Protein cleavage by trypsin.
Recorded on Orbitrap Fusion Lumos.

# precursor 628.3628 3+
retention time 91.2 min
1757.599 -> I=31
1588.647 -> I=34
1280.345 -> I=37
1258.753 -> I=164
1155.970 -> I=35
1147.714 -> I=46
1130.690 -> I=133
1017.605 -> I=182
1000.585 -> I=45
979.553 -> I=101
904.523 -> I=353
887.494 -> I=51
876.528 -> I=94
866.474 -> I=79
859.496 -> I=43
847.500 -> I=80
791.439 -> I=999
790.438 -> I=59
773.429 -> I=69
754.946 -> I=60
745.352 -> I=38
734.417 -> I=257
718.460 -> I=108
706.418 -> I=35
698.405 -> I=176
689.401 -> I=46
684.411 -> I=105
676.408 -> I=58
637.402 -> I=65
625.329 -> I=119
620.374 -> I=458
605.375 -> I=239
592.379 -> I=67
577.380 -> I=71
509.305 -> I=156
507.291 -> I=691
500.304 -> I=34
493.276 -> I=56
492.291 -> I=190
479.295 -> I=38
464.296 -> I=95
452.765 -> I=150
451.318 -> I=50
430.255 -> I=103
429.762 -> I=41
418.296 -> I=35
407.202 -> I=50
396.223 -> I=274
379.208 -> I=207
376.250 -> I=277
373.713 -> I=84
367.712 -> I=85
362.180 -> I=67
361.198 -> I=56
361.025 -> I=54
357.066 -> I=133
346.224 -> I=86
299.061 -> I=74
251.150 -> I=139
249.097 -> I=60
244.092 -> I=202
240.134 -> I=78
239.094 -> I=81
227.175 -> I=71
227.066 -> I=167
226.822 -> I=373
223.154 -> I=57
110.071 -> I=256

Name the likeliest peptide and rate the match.
(+304.21)-AMLNGILLQHLLEN
P(correct): 99%

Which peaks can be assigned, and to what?
imm. H at 110.07 | internal HL-CO at 223.15 | internal IL at 227.18 | y2-H2O+ at 244.09 | internal HL at 251.15 | b1+ at 376.25 | internal LQH at 379.21 | a2+ at 479.30 | internal LLQH at 492.29 | internal HLLE at 493.28 | b2+ at 507.29 | a3+ at 592.38 | b3+ at 620.37 | y5+ at 625.33 | b10-H2O++ at 689.40 | b10++ at 698.41 | a4+ at 706.42 | b4+ at 734.42 | b11++ at 754.95 | b5-H2O+ at 773.43 | b5+ at 791.44 | y7+ at 866.47 | a6+ at 876.53 | b6-NH3+ at 887.49 | b6+ at 904.52 | y8+ at 979.55 | b7-NH3+ at 1000.59 | b7+ at 1017.61 | b8+ at 1130.69 | b9+ at 1258.75

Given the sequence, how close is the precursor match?
The calculated m/z is 628.3630, so the error is -0.3 ppm.

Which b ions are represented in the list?
b1, b2, b3, b4, b5, b6, b7, b8, b9, b10 and b11.

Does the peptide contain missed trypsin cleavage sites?
None were missed.

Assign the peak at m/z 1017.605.
m/z 1017.605, ion b7+, the first 7 residues (AMLNGIL), charge 1+.